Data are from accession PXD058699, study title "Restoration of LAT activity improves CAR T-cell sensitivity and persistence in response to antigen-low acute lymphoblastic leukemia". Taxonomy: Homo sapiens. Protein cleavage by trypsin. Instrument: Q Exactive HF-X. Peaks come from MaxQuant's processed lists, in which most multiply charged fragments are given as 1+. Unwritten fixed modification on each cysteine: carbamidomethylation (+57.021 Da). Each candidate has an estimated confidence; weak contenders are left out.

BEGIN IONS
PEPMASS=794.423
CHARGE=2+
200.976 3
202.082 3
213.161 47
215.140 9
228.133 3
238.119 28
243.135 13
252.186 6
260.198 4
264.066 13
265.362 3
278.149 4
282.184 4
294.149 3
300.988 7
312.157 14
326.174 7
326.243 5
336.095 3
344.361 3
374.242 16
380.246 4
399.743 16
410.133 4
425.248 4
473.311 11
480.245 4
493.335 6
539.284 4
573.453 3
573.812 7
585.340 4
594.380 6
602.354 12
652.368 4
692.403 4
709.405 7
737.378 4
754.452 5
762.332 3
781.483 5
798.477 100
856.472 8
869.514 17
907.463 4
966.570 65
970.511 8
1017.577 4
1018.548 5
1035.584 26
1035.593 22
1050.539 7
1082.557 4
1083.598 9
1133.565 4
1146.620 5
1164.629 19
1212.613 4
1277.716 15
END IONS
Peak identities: 260.20 is y2, 374.24 is y3, 473.31 is y4, 602.35 is y5, 798.48 is y7, 399.74 is y7++, 869.51 is y8, 966.57 is y9, 1133.57 is y10, 213.16 is b2, 326.24 is b3, 1035.58 is y10-H3PO4, 1164.63 is y11-H3PO4, 1277.72 is y12-H3PO4, 692.40 is b7-H3PO4, 215.14 is int LE-CO, 228.13 is int NL, 243.14 is int LE, 326.17 is int PVE, 336.10 is int S[+79.9663]PA, 410.13 is int LES[+79.9663], 539.28 is int PVEVN, 652.37 is int PVEVNL
Best candidate: LVLES[+79.9663]PAPVEVNLK
Confidence in the match: very strong
PTMs: phosphorylation on S5
Monoisotopic mass: 1586.8321 Da
Bonds covered: 10 of 13
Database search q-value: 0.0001
Protein match: E3 ubiquitin-protein ligase TRAIP (TRAIP, Q9BWF2)
Measured neutral mass: 1586.831 Da